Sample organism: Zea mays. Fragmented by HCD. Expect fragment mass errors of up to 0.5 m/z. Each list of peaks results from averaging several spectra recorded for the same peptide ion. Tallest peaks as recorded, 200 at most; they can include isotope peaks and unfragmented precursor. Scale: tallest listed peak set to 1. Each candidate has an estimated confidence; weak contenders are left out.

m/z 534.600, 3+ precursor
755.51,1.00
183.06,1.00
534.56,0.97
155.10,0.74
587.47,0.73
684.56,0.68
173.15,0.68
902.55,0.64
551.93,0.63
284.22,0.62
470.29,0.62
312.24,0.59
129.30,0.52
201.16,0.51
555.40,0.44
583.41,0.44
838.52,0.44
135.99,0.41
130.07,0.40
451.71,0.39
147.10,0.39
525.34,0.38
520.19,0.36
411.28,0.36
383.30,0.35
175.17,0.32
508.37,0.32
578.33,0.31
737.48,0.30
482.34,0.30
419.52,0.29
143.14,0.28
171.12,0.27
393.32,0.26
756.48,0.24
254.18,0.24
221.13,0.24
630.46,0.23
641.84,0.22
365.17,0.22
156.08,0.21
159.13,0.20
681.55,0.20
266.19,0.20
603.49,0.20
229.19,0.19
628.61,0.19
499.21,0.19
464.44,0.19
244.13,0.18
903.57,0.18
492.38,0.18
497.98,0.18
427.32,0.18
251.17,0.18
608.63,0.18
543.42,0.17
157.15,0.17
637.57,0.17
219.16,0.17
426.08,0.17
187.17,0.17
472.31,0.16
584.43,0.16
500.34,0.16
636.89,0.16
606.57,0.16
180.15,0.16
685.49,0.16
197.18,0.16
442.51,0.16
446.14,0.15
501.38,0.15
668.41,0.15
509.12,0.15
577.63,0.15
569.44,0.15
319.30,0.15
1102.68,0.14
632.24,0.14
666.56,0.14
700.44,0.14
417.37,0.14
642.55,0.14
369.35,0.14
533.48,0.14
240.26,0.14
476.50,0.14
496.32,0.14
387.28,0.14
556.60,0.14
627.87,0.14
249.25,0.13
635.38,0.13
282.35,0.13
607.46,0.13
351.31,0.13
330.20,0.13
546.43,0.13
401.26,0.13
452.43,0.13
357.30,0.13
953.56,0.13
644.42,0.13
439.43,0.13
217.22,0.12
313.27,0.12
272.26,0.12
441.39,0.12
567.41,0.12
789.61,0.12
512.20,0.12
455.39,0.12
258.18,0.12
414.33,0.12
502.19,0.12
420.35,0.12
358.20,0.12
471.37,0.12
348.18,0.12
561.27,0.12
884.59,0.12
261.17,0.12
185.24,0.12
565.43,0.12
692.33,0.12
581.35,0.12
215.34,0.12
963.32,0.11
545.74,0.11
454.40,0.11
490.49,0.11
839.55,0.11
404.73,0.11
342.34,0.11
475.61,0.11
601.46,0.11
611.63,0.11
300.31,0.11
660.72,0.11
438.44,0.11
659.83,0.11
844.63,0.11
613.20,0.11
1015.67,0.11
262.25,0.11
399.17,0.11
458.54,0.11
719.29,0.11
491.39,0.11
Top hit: EAEVASLM[Oxidation]ATLGEHK [very high]
Calculated mass: 1600.7767 Da
Ion assignments:
755.51  y7
587.47  y11^2
684.56  y6
173.15  a2
902.55  y8
551.93  y10^2
284.22  y2
470.29  y4
312.24  b3-H2O
201.16  b2
583.41  y5
451.71  y8^2
147.10  y1
411.28  b4-H2O
508.37  y9^2
482.34  b5-H2O
756.48  y7 isotope
903.57  y8 isotope
584.43  y5 isotope
636.89  y12^2
685.49  y6 isotope
1102.68  y10
700.44  b7
330.20  b3
471.37  y4 isotope
565.43  y5-H2O
1015.67  y9